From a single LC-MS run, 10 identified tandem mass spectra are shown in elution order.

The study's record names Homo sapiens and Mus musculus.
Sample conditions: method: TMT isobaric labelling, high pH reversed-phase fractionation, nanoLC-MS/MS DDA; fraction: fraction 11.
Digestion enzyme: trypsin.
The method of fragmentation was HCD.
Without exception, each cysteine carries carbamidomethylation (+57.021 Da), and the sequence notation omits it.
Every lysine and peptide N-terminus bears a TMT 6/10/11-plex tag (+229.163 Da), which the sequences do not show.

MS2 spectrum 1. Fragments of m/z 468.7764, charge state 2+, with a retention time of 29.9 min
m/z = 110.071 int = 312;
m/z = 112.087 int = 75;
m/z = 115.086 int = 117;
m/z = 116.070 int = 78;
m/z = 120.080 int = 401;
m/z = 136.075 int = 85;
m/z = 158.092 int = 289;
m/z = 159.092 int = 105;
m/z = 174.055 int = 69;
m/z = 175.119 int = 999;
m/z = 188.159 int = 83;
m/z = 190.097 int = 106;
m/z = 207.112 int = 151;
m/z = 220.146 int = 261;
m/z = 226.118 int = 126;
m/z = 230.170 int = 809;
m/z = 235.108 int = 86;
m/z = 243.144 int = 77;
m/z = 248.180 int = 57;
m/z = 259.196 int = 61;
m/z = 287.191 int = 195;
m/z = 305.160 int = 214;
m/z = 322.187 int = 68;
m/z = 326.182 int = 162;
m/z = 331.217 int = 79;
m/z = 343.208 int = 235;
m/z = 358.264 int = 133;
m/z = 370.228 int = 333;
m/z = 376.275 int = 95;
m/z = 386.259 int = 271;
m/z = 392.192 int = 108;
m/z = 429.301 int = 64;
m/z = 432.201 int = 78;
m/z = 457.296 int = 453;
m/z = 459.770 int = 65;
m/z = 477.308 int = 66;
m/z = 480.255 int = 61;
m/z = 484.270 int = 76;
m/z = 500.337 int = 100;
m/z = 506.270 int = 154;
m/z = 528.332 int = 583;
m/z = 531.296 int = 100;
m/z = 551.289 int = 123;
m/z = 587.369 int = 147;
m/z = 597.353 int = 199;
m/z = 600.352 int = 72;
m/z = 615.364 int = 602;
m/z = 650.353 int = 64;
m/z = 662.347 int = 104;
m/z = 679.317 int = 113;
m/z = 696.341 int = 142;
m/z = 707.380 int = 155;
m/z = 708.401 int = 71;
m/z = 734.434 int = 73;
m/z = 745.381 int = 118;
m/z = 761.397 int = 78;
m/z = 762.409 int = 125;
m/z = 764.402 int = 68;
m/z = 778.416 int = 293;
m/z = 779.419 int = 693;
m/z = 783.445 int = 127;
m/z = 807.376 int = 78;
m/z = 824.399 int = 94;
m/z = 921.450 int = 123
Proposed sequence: GVAASFR - confident
Intensity explained: 53%
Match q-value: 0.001
Assignments:
175.119 y1 +R
322.187 y2 +F
480.255 y4 +AS
551.289 y5 +A
287.191 b1 +G
386.259 b2 +V
457.296 b3 +A
528.332 b4 +A
615.364 b5 +S
158.092 y1-NH3
305.160 y2-NH3
392.192 y3-NH3
597.353 b5-H2O
259.196 a1
358.264 a2
429.301 a3
500.337 a4
587.369 a5
459.770 parent-H2O(2+)
207.112 int. SF-CO
235.108 int. SF
112.087 imm. R-NH3
120.080 imm. F
230.170 tag ion

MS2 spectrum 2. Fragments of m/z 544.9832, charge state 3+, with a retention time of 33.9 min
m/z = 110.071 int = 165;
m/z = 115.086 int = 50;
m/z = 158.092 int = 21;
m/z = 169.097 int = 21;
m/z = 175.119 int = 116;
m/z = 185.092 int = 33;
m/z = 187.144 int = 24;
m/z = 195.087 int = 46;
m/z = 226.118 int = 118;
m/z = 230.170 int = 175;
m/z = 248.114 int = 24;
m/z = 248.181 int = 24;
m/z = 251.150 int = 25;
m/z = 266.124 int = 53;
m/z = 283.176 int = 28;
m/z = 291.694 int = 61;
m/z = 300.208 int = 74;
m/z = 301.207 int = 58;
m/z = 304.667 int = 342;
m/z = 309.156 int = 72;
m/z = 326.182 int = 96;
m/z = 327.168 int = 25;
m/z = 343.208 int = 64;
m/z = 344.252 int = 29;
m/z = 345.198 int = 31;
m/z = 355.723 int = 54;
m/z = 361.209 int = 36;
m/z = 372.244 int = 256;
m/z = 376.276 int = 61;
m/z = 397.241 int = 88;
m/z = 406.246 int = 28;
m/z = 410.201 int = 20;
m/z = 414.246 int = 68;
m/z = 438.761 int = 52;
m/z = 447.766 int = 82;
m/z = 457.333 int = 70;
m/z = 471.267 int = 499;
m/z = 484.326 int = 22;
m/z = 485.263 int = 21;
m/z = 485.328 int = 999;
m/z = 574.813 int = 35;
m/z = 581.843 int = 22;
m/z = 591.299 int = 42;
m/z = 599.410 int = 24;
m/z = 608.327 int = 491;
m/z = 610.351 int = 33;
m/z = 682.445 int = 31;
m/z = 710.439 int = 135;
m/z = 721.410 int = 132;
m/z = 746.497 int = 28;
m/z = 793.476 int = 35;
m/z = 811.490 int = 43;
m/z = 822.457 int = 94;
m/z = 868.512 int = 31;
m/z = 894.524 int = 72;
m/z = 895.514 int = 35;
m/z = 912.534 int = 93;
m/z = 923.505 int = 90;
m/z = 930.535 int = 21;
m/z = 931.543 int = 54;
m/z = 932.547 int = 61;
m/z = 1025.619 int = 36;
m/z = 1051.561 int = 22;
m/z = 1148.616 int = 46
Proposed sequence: AALPQTTIHGAPAR - confident
Intensity explained: 83%
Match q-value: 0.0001
Assignments:
175.119 y1 +R
343.208 y3 +PA
414.246 y4 +A
471.267 y5 +G
608.327 y6 +H
304.667 y6(2+)
721.410 y7 +I
361.209 y7(2+)
822.457 y8 +T
923.505 y9 +T
1051.561 y10 +Q
1148.616 y11 +P
574.813 y11(2+)
301.207 b1 +A
372.244 b2 +A
485.328 b3 +L
710.439 b5 +PQ
811.490 b6 +T
912.534 b7 +T
1025.619 b8 +I
581.843 b9(2+) +H
610.351 b10(2+) +G
158.092 y1-NH3
326.182 y3-NH3
591.299 y6-NH3
793.476 b6-H2O
894.524 b7-H2O
895.514 b7-NH3
344.252 a2
457.333 a3
682.445 a5
169.097 int. AP
195.087 int. HG
226.118 int. PQ
251.150 int. IH
266.124 int. HGA
309.156 int. PQT-H2O
327.168 int. PQT
110.071 imm. H
230.170 tag ion

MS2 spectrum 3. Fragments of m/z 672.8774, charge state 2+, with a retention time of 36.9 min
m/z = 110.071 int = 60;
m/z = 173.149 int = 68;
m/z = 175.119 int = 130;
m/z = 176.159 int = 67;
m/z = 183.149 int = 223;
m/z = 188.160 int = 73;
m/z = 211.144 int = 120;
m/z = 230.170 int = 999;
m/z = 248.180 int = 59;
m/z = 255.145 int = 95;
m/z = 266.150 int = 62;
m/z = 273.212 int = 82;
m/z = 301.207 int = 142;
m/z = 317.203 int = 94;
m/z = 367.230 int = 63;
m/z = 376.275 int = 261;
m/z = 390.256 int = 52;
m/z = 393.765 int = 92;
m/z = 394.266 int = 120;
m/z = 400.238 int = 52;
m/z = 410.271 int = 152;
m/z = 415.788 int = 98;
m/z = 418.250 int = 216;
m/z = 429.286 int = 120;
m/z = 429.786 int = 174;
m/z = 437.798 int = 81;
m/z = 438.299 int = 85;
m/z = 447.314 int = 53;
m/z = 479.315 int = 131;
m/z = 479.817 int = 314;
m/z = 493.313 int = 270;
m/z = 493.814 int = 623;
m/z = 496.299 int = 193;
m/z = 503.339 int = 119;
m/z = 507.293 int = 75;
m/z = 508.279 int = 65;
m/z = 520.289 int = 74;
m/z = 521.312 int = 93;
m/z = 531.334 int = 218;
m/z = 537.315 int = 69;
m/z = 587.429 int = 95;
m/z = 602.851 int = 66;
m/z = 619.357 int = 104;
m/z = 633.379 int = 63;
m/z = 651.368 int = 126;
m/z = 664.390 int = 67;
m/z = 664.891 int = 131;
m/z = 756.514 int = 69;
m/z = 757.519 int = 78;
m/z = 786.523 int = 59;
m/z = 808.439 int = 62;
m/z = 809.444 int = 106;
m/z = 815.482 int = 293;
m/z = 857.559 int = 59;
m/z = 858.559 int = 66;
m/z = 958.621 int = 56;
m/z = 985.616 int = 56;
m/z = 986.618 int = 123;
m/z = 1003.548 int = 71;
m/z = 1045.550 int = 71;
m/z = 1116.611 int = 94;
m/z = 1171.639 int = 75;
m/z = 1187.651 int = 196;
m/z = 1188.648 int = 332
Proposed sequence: AFTTGTPPAPR - probable
Intensity explained: 19%
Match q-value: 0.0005
Assignments:
175.119 y1 +R
537.315 y5
301.207 b1 +A
808.439 b6
255.145 y2-NH3
520.289 y5-NH3
273.212 a1
230.170 tag ion

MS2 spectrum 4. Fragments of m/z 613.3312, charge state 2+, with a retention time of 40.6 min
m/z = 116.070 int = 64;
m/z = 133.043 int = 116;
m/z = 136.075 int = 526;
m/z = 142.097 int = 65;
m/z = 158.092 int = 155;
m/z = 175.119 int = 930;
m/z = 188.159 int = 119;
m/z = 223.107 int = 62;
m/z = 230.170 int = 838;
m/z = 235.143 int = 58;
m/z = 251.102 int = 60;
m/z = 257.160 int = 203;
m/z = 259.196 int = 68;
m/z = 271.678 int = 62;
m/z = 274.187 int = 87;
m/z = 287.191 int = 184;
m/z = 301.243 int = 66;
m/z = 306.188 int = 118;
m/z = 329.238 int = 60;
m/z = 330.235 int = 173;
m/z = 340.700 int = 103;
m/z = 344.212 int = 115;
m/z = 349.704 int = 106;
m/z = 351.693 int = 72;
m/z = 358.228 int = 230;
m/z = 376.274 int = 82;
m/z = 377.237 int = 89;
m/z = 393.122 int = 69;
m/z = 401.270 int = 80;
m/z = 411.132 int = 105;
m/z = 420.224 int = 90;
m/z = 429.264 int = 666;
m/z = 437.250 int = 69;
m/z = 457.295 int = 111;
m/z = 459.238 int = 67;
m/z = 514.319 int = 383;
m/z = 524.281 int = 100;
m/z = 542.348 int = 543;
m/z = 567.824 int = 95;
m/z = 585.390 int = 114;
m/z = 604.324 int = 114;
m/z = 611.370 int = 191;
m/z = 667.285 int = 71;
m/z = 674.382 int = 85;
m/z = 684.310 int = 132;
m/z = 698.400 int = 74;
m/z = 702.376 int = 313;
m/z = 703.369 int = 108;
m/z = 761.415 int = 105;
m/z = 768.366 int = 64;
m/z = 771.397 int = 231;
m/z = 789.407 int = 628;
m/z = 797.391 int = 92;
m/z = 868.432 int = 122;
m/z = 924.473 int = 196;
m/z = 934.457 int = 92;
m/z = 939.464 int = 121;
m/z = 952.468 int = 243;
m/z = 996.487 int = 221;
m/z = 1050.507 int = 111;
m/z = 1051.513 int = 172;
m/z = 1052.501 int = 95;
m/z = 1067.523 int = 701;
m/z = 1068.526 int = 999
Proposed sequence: GAAICSYVR - confident
Intensity explained: 63%
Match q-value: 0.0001
Assignments:
175.119 y1 +R
274.187 y2 +V
437.250 y3 +Y
524.281 y4 +S
684.310 y5 +C
797.391 y6 +I
868.432 y7 +A
939.464 y8 +A
287.191 b1 +G
358.228 b2 +A
429.264 b3 +A
542.348 b4 +I
702.376 b5 +C
789.407 b6 +S
952.468 b7 +Y
158.092 y1-NH3
257.160 y2-NH3
420.224 y3-NH3
667.285 y5-NH3
771.397 b6-H2O
934.457 b7-H2O
259.196 a1
330.235 a2
401.270 a3
674.382 a5
761.415 a6
924.473 a7
604.324 parent-H2O(2+)
223.107 int. SY-CO
251.102 int. SY
393.122 int. CSY-H2O
411.132 int. CSY
133.043 imm. C(cam)
136.075 imm. Y
230.170 tag ion

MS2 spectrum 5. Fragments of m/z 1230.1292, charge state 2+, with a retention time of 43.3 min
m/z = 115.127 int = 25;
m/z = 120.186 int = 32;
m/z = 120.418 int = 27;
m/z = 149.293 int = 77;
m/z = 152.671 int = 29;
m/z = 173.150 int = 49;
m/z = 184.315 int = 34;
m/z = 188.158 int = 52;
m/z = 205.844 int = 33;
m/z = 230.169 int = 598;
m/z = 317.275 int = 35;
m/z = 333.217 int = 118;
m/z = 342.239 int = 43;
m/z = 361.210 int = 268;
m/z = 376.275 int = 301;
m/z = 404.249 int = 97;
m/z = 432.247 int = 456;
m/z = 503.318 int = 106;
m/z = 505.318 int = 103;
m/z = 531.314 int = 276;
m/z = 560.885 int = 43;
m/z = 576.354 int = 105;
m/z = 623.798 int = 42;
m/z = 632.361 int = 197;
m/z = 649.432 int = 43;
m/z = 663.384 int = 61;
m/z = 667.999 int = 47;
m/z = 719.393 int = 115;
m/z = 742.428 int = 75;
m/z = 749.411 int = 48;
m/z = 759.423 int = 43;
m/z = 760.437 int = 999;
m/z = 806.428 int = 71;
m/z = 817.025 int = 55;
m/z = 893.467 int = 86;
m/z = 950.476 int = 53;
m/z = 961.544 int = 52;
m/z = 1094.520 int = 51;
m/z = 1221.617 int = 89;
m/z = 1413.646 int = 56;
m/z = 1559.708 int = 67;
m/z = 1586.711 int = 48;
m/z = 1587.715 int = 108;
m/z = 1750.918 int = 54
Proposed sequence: MAVTSSSGGSSGSSSSIPSAEK - probable
Intensity explained: 75%
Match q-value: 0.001
Assignments:
376.275 y1 +K
505.318 y2 +E
576.354 y3 +A
663.384 y4 +S
760.437 y5 +P
361.210 b1 +M
432.247 b2 +A
531.314 b3 +V
632.361 b4 +T
719.393 b5 +S
806.428 b6 +S
950.476 b8 +SG
1586.711 b16
742.428 y5-H2O
333.217 a1
404.249 a2
503.318 a3
230.169 tag ion

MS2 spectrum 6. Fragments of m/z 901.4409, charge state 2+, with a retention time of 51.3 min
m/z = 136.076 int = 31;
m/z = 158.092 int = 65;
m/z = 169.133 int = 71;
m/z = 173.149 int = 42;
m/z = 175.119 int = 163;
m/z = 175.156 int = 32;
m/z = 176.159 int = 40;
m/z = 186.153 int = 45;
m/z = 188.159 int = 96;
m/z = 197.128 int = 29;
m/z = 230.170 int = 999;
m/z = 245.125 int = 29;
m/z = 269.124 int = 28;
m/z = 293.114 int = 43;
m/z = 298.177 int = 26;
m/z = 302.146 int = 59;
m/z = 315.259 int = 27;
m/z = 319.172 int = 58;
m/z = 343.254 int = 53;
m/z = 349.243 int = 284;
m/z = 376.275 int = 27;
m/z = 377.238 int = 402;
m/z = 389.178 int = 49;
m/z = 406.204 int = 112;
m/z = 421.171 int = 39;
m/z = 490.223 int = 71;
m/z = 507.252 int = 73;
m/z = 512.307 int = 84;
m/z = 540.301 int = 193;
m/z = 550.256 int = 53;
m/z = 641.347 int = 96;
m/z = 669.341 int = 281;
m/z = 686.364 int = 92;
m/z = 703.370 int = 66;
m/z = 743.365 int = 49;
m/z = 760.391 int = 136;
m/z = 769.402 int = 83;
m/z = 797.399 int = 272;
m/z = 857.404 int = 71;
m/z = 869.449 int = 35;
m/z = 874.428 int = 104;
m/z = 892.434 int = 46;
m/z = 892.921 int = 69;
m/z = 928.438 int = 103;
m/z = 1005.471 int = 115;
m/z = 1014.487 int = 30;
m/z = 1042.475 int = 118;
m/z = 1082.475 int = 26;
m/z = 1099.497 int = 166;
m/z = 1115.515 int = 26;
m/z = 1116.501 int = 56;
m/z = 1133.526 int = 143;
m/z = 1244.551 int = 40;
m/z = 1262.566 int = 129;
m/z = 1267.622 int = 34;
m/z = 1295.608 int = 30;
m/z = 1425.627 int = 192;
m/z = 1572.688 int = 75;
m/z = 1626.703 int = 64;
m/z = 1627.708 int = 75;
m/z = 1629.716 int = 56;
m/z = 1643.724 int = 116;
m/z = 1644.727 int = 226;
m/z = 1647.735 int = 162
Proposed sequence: FYEQMNGPVTSGSR - confident
Intensity explained: 80%
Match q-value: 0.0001
Assignments:
175.119 y1 +R
319.172 y3 +GS
406.204 y4 +S
507.252 y5 +T
703.370 y7 +PV
760.391 y8 +G
874.428 y9 +N
1005.471 y10 +M
1133.526 y11 +Q
1262.566 y12 +E
1425.627 y13 +Y
377.238 b1 +F
540.301 b2 +Y
669.341 b3 +E
797.399 b4 +Q
928.438 b5 +M
1042.475 b6 +N
1099.497 b7 +G
1295.608 b9 +PV
158.092 y1-NH3
245.125 y2-NH3
302.146 y3-NH3
389.178 y4-NH3
490.223 y5-NH3
743.365 y8-NH3
857.404 y9-NH3
1115.515 y11-H2O
1116.501 y11-NH3
1244.551 y12-H2O
1082.475 b7-NH3
349.243 a1
512.307 a2
641.347 a3
769.402 a4
1014.487 a6
1267.622 a9
892.434 parent-H2O(2+)
892.921 parent-NH3(2+)
169.133 int. PV-CO
197.128 int. PV
269.124 int. NGP
293.114 int. YE
421.171 int. YEQ
136.076 imm. Y
230.170 tag ion

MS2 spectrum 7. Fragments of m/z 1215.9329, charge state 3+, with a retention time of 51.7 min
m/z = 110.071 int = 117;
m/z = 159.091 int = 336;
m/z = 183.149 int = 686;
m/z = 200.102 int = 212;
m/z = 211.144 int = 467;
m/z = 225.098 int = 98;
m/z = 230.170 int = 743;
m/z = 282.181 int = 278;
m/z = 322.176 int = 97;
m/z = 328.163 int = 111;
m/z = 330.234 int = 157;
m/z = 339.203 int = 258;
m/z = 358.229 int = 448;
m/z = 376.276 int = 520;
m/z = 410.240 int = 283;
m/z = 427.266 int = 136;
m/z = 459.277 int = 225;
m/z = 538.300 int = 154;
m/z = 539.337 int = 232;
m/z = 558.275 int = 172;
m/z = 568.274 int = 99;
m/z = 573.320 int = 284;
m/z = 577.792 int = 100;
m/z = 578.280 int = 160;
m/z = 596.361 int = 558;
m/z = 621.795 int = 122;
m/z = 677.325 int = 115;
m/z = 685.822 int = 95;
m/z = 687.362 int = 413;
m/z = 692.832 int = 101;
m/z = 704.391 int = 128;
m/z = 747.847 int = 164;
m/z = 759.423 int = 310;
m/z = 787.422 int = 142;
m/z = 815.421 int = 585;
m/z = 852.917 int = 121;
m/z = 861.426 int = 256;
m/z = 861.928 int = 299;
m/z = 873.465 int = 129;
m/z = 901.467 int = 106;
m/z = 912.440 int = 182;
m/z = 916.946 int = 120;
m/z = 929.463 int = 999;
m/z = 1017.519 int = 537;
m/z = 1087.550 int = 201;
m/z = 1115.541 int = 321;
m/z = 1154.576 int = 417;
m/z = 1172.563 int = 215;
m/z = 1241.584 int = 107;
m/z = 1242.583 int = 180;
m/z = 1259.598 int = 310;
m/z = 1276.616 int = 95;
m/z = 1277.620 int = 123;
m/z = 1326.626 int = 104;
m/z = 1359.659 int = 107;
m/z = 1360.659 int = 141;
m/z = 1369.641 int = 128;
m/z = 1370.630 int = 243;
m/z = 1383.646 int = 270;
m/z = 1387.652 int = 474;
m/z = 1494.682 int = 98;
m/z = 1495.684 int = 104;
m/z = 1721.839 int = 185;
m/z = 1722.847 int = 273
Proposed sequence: QTNNQNWGSQPIAQQPLQGGDHSGNYGYK - confident
Intensity explained: 90%
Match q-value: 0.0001
Assignments:
376.276 y1 +K
539.337 y2 +Y
596.361 y3 +G
759.423 y4 +Y
873.465 y5 +N
1017.519 y7 +SG
1154.576 y8 +H
577.792 y8(2+)
1326.626 y10 +GD
1383.646 y11 +G
1721.839 y14 +PLQ
861.426 y14(2+)
358.229 b1 +Q
459.277 b2 +T
573.320 b3 +N
687.362 b4 +N
815.421 b5 +Q
929.463 b6 +N
1115.541 b7 +W
1172.563 b8 +G
1259.598 b9 +S
1387.652 b10 +Q
1494.682 y12-NH3
747.847 y12-NH3(2+)
852.917 y14-NH3(2+)
916.946 y15-NH3(2+)
912.440 b6-NH3
1241.584 b9-H2O
1369.641 b10-H2O
1370.630 b10-NH3
330.234 a1
787.422 a5
901.467 a6
1087.550 a7
1359.659 a10
183.149 int. PI-CO
200.102 int. AQ
211.144 int. PI
225.098 int. HS
282.181 int. PIA
328.163 int. AQQ
339.203 int. QPI
410.240 int. QPIA
538.300 int. PIAQQ
568.274 int. PLQGGD
110.071 imm. H
159.091 imm. W
230.170 tag ion
861.928 y14(2+) M+1
1360.659 a10 M+1
1495.684 y12-NH3 M+1
1722.847 y14 M+1

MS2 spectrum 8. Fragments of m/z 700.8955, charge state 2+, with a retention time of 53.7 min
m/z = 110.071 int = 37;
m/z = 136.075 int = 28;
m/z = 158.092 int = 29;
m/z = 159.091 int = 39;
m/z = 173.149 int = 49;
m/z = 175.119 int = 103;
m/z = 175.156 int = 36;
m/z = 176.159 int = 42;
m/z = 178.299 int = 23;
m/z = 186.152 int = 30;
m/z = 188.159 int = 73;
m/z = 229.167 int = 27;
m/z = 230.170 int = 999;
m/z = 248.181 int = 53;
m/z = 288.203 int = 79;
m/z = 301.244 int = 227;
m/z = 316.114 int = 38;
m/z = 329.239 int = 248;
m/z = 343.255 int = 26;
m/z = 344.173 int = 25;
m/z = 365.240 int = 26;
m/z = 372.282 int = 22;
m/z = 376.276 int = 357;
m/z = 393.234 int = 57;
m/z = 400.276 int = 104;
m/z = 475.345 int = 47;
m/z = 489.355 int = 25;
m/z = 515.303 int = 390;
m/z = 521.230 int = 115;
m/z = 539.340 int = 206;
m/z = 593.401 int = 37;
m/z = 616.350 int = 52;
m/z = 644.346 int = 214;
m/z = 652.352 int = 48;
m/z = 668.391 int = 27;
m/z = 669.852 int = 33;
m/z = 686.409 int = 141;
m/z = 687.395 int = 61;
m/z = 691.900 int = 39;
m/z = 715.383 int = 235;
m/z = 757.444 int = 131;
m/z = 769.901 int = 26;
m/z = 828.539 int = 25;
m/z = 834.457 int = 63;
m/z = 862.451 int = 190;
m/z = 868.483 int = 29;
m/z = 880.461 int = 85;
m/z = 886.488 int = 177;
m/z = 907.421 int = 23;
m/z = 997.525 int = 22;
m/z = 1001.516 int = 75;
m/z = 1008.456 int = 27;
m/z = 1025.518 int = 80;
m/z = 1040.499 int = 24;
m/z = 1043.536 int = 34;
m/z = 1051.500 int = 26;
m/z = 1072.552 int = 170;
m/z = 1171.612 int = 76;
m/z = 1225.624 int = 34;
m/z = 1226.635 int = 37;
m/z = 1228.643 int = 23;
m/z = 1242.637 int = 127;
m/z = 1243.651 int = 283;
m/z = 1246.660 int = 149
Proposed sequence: VADEAFYK - confident
Intensity explained: 66%
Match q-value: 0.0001
Assignments:
376.276 y1 +K
539.340 y2 +Y
686.409 y3 +F
757.444 y4 +A
886.488 y5 +E
1001.516 y6 +D
1072.552 y7 +A
329.239 b1 +V
400.276 b2 +A
515.303 b3 +D
644.346 b4 +E
715.383 b5 +A
862.451 b6 +F
1025.518 b7 +Y
868.483 y5-H2O
301.244 a1
372.282 a2
616.350 a4
834.457 a6
997.525 a7
316.114 int. ADE
136.075 imm. Y
230.170 tag ion

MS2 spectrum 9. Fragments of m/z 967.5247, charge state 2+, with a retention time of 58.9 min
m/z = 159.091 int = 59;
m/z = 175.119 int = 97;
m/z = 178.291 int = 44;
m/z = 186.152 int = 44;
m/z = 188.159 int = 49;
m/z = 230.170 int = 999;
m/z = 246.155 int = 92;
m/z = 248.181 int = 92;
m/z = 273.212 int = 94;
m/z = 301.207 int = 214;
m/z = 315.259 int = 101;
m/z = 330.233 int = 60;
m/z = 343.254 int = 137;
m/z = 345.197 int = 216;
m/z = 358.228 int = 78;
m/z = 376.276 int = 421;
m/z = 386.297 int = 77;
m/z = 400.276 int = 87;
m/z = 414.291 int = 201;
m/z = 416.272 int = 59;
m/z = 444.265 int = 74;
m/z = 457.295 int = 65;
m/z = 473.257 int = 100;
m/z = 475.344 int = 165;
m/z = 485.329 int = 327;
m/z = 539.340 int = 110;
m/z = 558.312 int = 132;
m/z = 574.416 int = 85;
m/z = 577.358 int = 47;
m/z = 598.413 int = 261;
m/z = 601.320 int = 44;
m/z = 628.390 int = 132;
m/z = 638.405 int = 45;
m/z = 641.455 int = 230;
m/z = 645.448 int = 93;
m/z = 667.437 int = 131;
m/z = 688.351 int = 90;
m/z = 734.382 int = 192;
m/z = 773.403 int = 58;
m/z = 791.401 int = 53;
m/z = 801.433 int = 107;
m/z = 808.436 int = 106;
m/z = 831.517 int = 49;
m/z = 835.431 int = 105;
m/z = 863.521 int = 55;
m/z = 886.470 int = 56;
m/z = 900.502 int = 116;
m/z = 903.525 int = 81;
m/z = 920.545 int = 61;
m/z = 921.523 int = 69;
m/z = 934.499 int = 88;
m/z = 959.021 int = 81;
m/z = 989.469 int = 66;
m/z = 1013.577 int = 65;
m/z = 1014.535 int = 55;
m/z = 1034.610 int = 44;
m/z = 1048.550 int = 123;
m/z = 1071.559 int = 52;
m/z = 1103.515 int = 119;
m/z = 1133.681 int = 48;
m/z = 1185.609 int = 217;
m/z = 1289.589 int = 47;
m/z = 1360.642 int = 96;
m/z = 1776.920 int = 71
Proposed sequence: DVNTNSENWAVVK - confident
Intensity explained: 37%
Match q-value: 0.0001
Assignments:
376.276 y1 +K
475.344 y2 +V
574.416 y3 +V
645.448 y4 +A
831.517 y5 +W
345.197 b1 +D
444.265 b2 +V
558.312 b3 +N
773.403 b5 +TN
989.469 b7 +SE
1103.515 b8 +N
1289.589 b9 +W
1360.642 b10 +A
416.272 a2
959.021 parent-NH3(2+)
159.091 imm. W
230.170 tag ion

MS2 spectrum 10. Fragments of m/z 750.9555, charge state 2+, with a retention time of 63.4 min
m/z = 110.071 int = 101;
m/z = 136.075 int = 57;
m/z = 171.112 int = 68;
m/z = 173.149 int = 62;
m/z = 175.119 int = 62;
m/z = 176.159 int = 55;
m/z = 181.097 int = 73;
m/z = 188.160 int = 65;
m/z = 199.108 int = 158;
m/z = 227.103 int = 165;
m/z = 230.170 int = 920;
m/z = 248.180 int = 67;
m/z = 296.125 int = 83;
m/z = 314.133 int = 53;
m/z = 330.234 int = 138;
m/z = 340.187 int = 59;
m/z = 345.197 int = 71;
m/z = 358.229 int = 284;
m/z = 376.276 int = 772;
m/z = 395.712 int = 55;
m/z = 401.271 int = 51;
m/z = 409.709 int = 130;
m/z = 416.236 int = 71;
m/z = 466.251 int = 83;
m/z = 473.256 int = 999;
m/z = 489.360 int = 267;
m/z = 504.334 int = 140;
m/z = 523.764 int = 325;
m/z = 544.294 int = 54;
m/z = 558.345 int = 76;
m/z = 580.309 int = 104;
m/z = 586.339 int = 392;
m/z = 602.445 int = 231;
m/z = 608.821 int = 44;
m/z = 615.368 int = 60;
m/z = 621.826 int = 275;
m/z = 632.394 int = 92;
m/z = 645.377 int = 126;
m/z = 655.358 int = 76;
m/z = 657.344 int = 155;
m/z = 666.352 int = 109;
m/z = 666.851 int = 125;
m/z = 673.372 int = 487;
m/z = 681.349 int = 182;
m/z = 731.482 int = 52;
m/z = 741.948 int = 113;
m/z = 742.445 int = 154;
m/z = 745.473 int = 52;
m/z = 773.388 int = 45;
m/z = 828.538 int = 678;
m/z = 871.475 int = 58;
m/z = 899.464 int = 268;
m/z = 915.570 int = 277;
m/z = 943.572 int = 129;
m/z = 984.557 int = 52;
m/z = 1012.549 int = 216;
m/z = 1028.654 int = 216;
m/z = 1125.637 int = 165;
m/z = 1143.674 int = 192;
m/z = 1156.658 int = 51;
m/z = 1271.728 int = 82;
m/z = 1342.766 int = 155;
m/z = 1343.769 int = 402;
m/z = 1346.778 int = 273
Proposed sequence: QDLSPELLK - confident
Intensity explained: 66%
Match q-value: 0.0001
Assignments:
376.276 y1 +K
489.360 y2 +L
602.445 y3 +L
731.482 y4 +E
828.538 y5 +P
915.570 y6 +S
1028.654 y7 +L
1143.674 y8 +D
358.229 b1 +Q
473.256 b2 +D
586.339 b3 +L
673.372 b4 +S
899.464 b6 +PE
1012.549 b7 +L
1125.637 b8 +L
655.358 b4-H2O
330.234 a1
558.345 a3
645.377 a4
871.475 a6
984.557 a7
741.948 parent-H2O(2+)
742.445 parent-NH3(2+)
199.108 int. PE-CO
227.103 int. PE
296.125 int. SPE-H2O
314.133 int. SPE
340.187 int. PEL
230.170 tag ion